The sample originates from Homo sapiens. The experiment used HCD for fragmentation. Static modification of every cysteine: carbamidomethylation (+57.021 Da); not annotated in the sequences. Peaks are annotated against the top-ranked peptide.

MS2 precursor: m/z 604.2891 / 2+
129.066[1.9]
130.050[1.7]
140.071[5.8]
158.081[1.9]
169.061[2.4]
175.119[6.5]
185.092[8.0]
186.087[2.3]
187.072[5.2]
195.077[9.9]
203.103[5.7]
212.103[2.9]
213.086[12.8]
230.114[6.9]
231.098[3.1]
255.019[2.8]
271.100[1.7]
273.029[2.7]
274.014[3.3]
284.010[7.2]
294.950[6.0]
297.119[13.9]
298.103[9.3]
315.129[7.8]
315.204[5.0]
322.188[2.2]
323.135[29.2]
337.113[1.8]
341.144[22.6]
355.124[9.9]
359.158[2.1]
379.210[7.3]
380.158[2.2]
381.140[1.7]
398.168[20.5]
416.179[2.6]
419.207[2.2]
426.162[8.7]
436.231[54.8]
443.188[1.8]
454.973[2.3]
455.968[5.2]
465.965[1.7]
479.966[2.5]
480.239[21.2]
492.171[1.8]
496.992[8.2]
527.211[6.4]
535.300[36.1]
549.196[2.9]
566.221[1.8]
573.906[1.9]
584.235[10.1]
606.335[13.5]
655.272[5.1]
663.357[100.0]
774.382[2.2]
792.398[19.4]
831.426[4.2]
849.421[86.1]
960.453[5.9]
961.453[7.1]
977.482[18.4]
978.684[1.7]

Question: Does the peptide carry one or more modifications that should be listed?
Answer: No, nothing to report.

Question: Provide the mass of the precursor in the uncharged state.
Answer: The expression (m/z − 1.00728) × 2 evaluates to 1206.564 Da.

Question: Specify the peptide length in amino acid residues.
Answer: Residue count: 12.

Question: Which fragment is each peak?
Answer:
129.066: int(GA)
169.061: int(GE-H2O)
175.119: y1
186.087: int(QG)
187.072: int(GE)
203.103: a2
212.103: int(TQ-H2O)
213.086: b2-H2O
230.114: int(TQ)
231.098: b2
297.119: int(QGE-H2O)
315.129: int(QGE)
322.188: y2
341.144: b3-H2O
359.158: b3
379.210: y3
398.168: b4-H2O
416.179: b4
419.207: y4-NH3
436.231: y4
480.239: y10-H2O++
527.211: b5-H2O
535.300: y5
584.235: b6-H2O
606.335: y6
655.272: b7-H2O
663.357: y7
774.382: y8-H2O
792.398: y8
849.421: y9
960.453: y10-NH3
961.453: y10-NH3 isotope
977.482: y10

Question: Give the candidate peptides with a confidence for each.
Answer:
1. ETQGEGAVGGFR [firm]